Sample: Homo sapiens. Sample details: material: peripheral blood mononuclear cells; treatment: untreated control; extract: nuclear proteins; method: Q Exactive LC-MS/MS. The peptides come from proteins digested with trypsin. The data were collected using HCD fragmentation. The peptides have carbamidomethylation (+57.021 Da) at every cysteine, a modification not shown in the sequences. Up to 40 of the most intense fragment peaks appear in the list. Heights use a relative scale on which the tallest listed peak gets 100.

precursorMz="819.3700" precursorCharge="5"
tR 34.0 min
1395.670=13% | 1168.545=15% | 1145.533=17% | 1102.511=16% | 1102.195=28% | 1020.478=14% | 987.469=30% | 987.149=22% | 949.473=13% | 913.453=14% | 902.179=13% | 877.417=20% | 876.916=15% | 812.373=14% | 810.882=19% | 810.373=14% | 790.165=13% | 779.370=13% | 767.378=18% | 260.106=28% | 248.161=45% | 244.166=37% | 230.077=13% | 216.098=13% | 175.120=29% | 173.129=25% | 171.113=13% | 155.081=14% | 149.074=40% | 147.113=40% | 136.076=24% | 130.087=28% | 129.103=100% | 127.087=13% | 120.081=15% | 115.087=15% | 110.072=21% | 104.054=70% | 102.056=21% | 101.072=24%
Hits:
- MQN(deam)DTAENETTEKEEKSESRQERYEIEETETVTK (confidence 20%)
- MQNDTAEN(deam)ETTEKEEKSESRQERYEIEETETVTK (confidence 20%)
- MQNDTAENETTEKEEKSESRQ(deam)ERYEIEETETVTK (confidence 10%)
- MQNDTAENETTEKEEKSESRQERYEIEETETVTK at M+1 (confidence 5%)
Measured neutral mass: 4091.814 Da
Marked peaks (top candidate): {"147.11": "y(1)+", "248.16": "y(2)+", "1020.48": "y(25)+++", "260.11": "b(2)+", "129.10": "y(1)-H2O+", "130.09": "y(1)-NH3+", "101.07": "imm. Q", "102.06": "imm. E", "104.05": "imm. M", "136.08": "imm. Y"}